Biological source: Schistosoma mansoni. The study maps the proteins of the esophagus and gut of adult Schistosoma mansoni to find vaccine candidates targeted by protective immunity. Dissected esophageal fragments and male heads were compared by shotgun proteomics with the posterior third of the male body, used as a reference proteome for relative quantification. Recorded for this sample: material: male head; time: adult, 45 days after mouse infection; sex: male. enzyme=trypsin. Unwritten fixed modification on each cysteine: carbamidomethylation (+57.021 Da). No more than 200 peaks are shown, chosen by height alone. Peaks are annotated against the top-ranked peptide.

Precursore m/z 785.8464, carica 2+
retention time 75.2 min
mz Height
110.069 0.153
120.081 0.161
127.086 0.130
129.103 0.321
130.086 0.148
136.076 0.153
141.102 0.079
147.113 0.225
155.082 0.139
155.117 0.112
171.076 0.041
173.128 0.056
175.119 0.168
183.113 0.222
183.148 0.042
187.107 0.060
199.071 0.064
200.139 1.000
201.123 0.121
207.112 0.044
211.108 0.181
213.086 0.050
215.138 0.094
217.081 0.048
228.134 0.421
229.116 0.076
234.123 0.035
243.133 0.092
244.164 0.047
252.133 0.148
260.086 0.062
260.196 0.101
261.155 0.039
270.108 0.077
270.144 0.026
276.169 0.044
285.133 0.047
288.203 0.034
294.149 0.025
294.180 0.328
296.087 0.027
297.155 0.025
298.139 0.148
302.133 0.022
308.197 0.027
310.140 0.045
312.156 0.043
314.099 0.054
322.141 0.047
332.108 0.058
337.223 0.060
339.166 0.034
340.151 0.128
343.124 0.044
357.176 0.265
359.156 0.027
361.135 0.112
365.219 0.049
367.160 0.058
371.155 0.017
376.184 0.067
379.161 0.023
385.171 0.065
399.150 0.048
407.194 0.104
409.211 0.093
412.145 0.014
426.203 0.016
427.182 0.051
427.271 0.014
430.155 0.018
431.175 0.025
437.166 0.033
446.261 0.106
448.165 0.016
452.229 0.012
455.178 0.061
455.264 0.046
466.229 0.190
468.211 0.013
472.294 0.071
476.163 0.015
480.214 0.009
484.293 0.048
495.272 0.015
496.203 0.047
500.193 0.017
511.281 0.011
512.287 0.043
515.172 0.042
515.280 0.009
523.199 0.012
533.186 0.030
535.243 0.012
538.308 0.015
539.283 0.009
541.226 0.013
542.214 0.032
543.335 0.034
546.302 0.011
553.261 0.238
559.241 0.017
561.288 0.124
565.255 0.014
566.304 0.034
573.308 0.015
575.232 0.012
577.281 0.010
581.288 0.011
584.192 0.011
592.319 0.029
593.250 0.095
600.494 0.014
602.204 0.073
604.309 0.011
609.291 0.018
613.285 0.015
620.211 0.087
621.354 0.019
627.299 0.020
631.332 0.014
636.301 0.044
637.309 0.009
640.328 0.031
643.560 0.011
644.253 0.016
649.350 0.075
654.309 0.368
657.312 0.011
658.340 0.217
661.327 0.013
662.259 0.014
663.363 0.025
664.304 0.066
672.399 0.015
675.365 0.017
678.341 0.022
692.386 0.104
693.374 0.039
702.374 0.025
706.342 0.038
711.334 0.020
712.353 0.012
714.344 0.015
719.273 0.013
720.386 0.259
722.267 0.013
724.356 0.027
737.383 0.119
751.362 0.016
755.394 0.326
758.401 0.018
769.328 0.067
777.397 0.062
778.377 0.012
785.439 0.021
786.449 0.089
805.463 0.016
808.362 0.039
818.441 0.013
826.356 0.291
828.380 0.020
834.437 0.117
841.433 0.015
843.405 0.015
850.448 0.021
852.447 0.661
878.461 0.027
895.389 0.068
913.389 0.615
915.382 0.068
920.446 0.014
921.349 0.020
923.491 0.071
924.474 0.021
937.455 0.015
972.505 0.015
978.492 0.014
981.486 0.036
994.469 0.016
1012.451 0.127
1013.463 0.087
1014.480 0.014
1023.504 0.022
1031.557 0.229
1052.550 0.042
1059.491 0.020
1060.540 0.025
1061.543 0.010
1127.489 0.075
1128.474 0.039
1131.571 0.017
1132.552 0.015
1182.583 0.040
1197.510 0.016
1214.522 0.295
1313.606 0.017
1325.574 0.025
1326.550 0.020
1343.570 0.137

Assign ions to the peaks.
y1 (147.113) | y2 (294.180) | y3 (409.211) | y4 (466.229) | y5 (553.261) | y6 (654.309) | y7 (769.328) | y7^2 (385.171) | y8 (826.356) | y9 (913.389) | y10 (1012.451) | y11 (1127.489) | y12 (1214.522) | y13 (1343.570) | b2 (228.134) | b3 (357.176) | y1-H2O (129.103) | y1-NH3 (130.086) | y2-H2O (276.169) | y6-H2O (636.301) | b2-NH3 (211.108) | b3-H2O (339.166) | b3-NH3 (340.151) | b4-NH3 (427.182) | b5-H2O (541.226) | b5-NH3 (542.214) | a2 (200.139) | internal VS (187.107) | internal ES-H2O (199.071) | internal LE-CO (215.138) | internal ES (217.081) | internal LE (243.133) | internal SGD (260.086) | internal SDV (302.133) | internal ESD-H2O (314.099) | internal ESD (332.108) | internal DVSG (359.156) | internal SGDT (361.135) | internal ESDV (431.175) | imm. F (120.081) | y6-H2O iso1 (637.309)

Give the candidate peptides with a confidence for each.
NLESDVSGDTSGDFK
How sure: 0.99